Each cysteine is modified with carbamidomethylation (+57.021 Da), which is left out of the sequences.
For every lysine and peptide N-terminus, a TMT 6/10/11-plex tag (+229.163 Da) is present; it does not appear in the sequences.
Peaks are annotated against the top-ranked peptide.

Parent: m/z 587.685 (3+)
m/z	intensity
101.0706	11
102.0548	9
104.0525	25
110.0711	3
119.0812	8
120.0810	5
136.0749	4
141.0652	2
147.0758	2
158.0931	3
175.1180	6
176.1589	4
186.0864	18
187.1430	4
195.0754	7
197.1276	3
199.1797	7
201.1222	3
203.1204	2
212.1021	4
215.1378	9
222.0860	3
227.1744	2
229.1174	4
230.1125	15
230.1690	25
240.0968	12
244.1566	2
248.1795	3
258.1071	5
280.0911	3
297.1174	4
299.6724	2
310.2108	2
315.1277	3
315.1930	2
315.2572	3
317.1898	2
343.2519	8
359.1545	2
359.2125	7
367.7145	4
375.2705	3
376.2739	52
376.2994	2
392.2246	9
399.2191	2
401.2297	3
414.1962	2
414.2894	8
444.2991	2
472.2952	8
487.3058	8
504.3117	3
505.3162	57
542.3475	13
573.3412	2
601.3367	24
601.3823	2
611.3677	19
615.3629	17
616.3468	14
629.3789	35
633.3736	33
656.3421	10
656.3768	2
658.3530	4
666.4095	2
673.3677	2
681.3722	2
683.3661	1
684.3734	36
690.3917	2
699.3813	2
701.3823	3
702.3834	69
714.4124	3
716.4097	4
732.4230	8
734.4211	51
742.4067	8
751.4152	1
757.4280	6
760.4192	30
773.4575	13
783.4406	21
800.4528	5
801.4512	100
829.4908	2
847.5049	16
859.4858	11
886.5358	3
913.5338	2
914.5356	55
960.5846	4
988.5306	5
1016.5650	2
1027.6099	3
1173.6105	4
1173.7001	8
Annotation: [(101.07, "immonium Q"), (102.05, "immonium E"), (187.14, "internal IT-28"), (197.13, "internal IT-18"), (199.18, "internal II-28"), (201.12, "internal TV"), (212.10, "internal TQ-18"), (215.14, "internal IT"), (227.17, "internal II"), (230.11, "internal TQ"), (230.17, "intact tag"), (240.10, "internal QE-18"), (244.16, "y2-18^2+"), (258.11, "internal QE"), (317.19, "y3^2+"), (359.15, "internal TQE"), (359.21, "b1"), (367.71, "y4^2+"), (376.27, "y1"), (444.30, "a2"), (472.30, "b2"), (487.31, "y2-18"), (505.32, "y2"), (573.34, "a3"), (601.34, "b3"), (615.36, "y3-18"), (616.35, "y3-17"), (633.37, "y3"), (684.37, "b4-18"), (702.38, "b4"), (716.41, "y4-18"), (734.42, "y4"), (773.46, "a5"), (783.44, "b5-18"), (801.45, "b5"), (829.49, "y5-18"), (847.50, "y5"), (886.54, "a6"), (914.54, "b6"), (960.58, "y6"), (1027.61, "b7")]
Proposed peptide: ELETVIITQEK - 0.99
Molecular formula: C73[13C]8H139N15[15N]2O25
Calculated monoisotopic mass: 1760.0337 Da
Matched intensity: 67%
Residues the ladder does not order: none

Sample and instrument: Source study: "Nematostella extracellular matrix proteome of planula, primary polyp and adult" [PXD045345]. This sample is of Nematostella vectensis origin. The sample: material: decellularized mesoglea (extracellular matrix). enzyme=trypsin. The instrument was Q Exactive.